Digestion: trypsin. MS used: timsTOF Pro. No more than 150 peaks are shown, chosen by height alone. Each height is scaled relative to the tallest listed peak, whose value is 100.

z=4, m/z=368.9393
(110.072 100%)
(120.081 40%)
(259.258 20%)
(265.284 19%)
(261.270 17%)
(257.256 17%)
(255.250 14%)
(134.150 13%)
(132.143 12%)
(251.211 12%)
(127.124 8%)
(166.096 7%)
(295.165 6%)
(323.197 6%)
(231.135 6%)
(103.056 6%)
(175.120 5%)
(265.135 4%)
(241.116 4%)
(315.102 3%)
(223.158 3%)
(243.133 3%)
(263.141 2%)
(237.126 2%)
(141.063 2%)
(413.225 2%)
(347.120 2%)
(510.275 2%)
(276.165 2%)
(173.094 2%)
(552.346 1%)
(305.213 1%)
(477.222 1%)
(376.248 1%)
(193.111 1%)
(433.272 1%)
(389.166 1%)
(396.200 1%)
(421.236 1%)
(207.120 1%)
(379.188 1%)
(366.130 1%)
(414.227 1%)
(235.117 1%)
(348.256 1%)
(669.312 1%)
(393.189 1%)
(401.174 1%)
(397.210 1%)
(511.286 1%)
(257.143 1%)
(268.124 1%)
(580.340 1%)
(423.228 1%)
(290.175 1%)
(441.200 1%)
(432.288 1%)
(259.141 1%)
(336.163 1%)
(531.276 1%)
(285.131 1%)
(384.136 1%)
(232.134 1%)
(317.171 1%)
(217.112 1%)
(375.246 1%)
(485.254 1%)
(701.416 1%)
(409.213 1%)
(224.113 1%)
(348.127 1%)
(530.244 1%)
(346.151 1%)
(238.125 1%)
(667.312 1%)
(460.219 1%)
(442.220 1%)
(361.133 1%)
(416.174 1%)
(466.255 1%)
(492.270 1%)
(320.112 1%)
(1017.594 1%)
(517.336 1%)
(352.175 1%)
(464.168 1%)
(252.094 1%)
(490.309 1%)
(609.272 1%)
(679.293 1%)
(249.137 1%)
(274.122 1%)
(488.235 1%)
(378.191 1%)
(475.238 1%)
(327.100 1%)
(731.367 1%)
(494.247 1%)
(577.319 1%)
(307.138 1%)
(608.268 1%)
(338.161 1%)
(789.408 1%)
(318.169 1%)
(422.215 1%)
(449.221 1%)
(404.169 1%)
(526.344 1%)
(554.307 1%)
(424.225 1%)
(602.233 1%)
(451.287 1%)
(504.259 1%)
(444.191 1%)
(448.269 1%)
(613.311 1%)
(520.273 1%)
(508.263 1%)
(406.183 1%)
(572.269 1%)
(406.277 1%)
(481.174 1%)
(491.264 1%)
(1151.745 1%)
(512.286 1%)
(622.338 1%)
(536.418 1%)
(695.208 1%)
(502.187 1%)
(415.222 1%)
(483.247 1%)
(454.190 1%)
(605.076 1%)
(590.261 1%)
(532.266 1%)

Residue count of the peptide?
10 amino acid residues.

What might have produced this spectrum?
- (+304.21)-AGFHMDPHTR: 0.99

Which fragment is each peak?
H immonium	110.072
F immonium	120.081
tag reporter	127.124
tag reporter	132.143
tag reporter	134.150
y1	175.120
PH internal	235.117
y2-NH3	259.141
y2	276.165
FH internal	285.131
whole tag	305.213
PHT internal	336.163
a1	348.256
b1	376.248
y3-NH3	396.200
y3	413.225
y3 M+1	414.227
FHM internal	416.174
b2	433.272
y4-H2O	492.270
y4	510.275
a3	552.346
b3	580.340
y5-NH3	608.268

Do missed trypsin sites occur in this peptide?
The peptide contains none.

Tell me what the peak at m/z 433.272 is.
It is b2 at m/z 433.272: the first 2 residues (AG), charge 1+.